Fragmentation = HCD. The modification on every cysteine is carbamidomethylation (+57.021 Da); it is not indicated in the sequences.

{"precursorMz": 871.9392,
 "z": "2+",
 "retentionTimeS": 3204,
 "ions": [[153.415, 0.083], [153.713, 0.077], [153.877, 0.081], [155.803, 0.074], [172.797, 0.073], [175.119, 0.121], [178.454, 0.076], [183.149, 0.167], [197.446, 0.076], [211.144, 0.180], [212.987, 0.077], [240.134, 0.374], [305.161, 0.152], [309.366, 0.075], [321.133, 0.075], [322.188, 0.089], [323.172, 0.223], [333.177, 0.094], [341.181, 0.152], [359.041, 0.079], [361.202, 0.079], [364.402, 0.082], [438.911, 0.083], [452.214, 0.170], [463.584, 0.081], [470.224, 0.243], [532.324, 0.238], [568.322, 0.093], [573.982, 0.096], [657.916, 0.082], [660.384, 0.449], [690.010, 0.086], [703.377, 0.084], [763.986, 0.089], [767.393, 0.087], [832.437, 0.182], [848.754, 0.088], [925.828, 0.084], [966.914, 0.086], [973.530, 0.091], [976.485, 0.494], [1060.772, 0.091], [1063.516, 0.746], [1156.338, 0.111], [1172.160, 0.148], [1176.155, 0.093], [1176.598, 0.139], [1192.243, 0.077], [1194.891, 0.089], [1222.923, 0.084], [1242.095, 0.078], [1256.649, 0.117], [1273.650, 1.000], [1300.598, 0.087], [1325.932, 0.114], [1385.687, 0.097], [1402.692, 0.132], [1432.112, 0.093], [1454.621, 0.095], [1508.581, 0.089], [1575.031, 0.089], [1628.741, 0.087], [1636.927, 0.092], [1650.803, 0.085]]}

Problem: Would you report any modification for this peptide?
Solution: Yes (cyclisation to pyroglutamate on the N-terminus).

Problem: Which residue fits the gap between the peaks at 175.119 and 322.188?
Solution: The interval measures 147.069 and matches phenylalanine (F), residue mass 147.068.

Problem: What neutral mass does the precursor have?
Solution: 1741.864 Da, calculated as (m/z − 1.00728) × 2.

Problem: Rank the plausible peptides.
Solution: (-17.03)-QKTEPLSGSGDQPLFR (99%)

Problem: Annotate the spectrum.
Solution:
  1273.650 y12
  1063.516 y10
  976.485 y9
  660.384 y5
  240.134 b2
  470.224 b4
  532.324 y4
  323.172 b3-18
  832.437 y7
  211.144 internal PL
  452.214 b4-18
  183.149 internal PL-28
  305.161 y2-17
  341.181 b3
  1176.598 y11
  1402.692 y13
  175.119 y1
  322.188 y2
  767.393 b7

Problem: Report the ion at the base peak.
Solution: m/z 1273.650: y12, the last 12 residues (PLSGSGDQPLFR), charge 1+.

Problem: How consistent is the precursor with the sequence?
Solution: The mass error is +0.2 ppm, as the calculated m/z is 871.9390.

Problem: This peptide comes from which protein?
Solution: Transmembrane emp24 domain-containing protein 6 (TMED6, Q8WW62), residues 22 to 37.